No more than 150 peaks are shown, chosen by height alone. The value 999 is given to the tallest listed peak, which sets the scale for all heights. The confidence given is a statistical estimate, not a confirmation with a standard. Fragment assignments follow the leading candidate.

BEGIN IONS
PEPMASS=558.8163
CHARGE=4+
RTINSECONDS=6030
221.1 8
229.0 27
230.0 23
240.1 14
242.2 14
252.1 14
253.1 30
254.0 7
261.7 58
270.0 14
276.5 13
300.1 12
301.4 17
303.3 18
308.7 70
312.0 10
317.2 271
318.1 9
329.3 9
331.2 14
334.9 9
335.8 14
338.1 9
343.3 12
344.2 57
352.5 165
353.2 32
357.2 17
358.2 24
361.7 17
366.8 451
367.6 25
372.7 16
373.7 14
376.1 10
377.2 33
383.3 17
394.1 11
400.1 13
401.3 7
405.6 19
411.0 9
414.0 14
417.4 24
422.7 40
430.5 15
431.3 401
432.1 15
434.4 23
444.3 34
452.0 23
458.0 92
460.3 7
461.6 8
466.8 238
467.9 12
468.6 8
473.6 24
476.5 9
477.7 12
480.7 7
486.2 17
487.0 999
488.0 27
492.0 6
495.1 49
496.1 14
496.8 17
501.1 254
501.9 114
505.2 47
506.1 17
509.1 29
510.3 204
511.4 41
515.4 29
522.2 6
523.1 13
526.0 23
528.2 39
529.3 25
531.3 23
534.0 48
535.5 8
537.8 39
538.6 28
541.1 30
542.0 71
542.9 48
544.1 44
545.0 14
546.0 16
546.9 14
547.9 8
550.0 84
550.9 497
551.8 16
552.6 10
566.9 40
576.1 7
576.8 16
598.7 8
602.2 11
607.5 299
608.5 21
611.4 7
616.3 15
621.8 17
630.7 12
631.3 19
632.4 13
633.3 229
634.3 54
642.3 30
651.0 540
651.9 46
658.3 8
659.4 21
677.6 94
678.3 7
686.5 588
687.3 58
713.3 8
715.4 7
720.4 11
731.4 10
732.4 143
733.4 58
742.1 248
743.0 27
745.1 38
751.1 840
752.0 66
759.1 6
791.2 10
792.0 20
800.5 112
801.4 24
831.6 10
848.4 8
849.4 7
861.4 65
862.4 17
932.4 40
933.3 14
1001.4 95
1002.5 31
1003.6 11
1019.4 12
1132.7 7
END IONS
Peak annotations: 317.2 -> b3^2; 366.8 -> b4^2; 377.2 -> b1; 431.3 -> b5^2; 458.0 -> y10^3; 466.8 -> b6^2; 487.0 -> y6^2; 501.1 -> y11^3 or b7-H2O^2; 505.2 -> b2; 506.1 -> b2 M+1; 510.3 -> b7^2; 550.9 -> y7^2; 566.9 -> b8^2; 607.5 -> y8^2; 633.3 -> b3; 634.3 -> b3 M+1; 651.0 -> y9^2; 677.6 -> y10-H2O^2; 686.5 -> y10^2; 732.4 -> b4; 733.4 -> b4 M+1; 742.1 -> y11-H2O^2; 751.1 -> y11^2; 800.5 -> y12^2; 861.4 -> b5; 862.4 -> b5 M+1; 932.4 -> b6; 933.3 -> b6 M+1; 1001.4 -> b7-H2O
Hits:
* [+229.1629]-M[+15.9949]QQVEASLQPETLRK[+229.1629], confident, 99%
Molecular formula: C90[13C]8H168N24[15N]2O30S
Observed mass: 2231.236 Da

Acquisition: Species: Mus musculus. enzyme=trypsin. The fragmentation method was CID, and the measurements were made on Orbitrap Fusion Lumos. Low-resolution MS/MS; allow 0.5 m/z on fragment masses.